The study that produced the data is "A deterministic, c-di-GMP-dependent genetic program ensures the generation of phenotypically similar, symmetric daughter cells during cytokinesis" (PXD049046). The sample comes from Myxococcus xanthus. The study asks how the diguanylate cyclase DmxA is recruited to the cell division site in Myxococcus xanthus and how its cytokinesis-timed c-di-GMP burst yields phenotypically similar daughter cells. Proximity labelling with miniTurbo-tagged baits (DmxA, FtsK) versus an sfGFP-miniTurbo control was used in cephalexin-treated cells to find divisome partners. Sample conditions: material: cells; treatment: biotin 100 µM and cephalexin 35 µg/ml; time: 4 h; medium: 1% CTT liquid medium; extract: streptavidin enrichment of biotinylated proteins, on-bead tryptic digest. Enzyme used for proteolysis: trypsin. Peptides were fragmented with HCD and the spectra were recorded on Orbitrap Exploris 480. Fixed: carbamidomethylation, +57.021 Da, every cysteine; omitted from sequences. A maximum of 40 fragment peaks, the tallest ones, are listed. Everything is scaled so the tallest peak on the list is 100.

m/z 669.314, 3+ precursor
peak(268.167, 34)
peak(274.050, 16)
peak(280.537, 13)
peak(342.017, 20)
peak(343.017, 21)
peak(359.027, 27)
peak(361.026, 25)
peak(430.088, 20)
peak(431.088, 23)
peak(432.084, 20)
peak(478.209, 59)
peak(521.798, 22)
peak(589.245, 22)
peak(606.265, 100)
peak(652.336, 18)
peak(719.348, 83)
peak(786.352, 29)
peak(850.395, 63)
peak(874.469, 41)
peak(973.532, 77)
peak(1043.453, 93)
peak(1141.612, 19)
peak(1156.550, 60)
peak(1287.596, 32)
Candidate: HLGWYEAADLMIQGMDR
How sure: 0.90
Modifications: none
Chemical formula: C88H132N24O26S2
Matched intensity: 58%
Bond coverage: 6 of 16
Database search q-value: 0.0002
Source protein: Isocitrate dehydrogenase (NADP(+)) (agmL, Q846U1)
Species: Myxococcus xanthus
Observed mass: 2004.920 Da
Order not fixed by the main ion series: H1-E6, A7-D9, G14-R17
Ion assignments: y5 = 606.27, b9 = 1043.45, y6 = 719.35, y7 = 850.40, b10 = 1156.55, y4 = 478.21, b11 = 1287.60, b6 = 786.35, y5-NH3 = 589.25